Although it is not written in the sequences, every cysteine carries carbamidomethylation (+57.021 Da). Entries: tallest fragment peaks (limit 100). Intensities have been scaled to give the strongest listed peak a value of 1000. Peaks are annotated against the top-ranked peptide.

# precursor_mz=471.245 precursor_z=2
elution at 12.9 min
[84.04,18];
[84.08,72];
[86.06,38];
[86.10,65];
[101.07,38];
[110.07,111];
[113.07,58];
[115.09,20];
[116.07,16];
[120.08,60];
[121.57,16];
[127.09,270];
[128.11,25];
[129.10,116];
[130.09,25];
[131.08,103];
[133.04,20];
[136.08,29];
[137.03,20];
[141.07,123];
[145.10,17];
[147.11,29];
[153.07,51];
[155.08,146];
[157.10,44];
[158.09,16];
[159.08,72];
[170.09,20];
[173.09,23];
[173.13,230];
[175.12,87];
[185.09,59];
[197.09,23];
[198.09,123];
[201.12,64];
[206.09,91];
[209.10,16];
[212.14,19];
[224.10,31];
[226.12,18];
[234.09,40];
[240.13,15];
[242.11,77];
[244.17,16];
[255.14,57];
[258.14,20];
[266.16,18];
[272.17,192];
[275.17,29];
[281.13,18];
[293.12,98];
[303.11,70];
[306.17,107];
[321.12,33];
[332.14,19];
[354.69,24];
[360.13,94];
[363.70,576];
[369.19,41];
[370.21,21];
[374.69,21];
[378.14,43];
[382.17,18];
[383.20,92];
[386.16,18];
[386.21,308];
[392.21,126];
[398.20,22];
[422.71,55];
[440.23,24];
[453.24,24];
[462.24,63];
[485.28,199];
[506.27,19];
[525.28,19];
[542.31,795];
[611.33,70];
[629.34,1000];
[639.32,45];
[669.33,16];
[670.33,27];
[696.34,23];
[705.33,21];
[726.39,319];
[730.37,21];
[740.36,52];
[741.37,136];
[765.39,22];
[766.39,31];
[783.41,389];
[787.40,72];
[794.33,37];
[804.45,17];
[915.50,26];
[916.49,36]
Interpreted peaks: 127.09 [int. GP-CO], 129.10 [int. GV-CO], 131.08 [a2], 141.07 [b2-H2O], 155.08 [int. GP], 157.10 [int. GV], 158.09 [y1-NH3], 159.08 [b2], 175.12 [y1], 185.09 [int. PS], 198.09 [b3-H2O], 224.10 [int. GPS-H2O], 242.11 [int. GPS], 255.14 [y2-NH3], 272.17 [y2], 306.17 [y6-H2O++], 354.69 [y7-H2O++], 363.70 [y7++], 369.19 [y3-NH3], 382.17 [b5-H2O], 383.20 [y8-H2O++], 386.21 [y3], 392.21 [y8++], 462.24 [prec-H2O++], 485.28 [y4], 525.28 [y5-NH3], 542.31 [y5], 611.33 [y6-H2O], 629.34 [y6], 726.39 [y7], 765.39 [y8-H2O], 766.39 [y8-NH3], 783.41 [y8]
Possible identities:
* GTGPSGVNPR 0.99
Mods: none; Formula: C38H64N14O14; Monoisotopic mass: 940.4726 Da; Matched intensity: 70%; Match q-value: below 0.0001; Protein match: RNA recognition motif-containing protein (TGME49_320100, A0A125YP27); Stretches of unproven order: G1-T2

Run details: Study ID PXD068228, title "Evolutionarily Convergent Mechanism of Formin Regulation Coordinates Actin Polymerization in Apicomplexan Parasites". This sample is of Toxoplasma gondii ME49 origin. Conditions of this sample: strain: ME49; extract: in-gel tryptic digest. The peptides result from digestion with trypsin. The instrument used was Orbitrap Eclipse.